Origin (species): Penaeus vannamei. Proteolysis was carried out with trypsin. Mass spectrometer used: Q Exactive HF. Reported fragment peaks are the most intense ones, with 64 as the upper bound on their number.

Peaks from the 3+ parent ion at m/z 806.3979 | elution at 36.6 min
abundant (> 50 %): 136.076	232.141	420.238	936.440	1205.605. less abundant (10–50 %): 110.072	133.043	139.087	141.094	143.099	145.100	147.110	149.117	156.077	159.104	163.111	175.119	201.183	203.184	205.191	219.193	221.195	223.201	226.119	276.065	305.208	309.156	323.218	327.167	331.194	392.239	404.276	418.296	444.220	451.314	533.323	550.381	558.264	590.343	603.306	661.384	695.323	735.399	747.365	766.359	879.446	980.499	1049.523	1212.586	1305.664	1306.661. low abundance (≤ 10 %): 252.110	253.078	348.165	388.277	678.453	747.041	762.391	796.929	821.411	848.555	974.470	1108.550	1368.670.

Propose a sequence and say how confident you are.
1) [iTRAQ8plex]-DLGAC[Carbamidomethyl]DIYPQTIAHNPN[Deamidated]GR (98%)

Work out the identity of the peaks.
immonium H = 110.07; immonium C(cam) = 133.04; immonium Y = 136.08; y1 = 175.12; PQ internal = 226.12; y2 = 232.14; HN internal = 252.11; C[Carbamidomethyl]D internal = 276.07; PQT-H2O internal = 309.16; PQT internal = 327.17; y6++ = 348.17; b1 = 420.24; y4 = 444.22; b2 = 533.32; y5 = 558.26; b3 = 590.34; y11++ = 603.31; b4 = 661.38; y6 = 695.32; y7 = 766.36; b5 = 821.41; y8 = 879.45; b6 = 936.44; y9 = 980.50; b7 = 1049.52; y10 = 1108.55; y11 = 1205.61; b8 = 1212.59; y12 = 1368.67

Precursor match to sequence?
We calculate m/z 806.3989, so the error is -1.2 ppm.

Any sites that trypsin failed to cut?
No, none.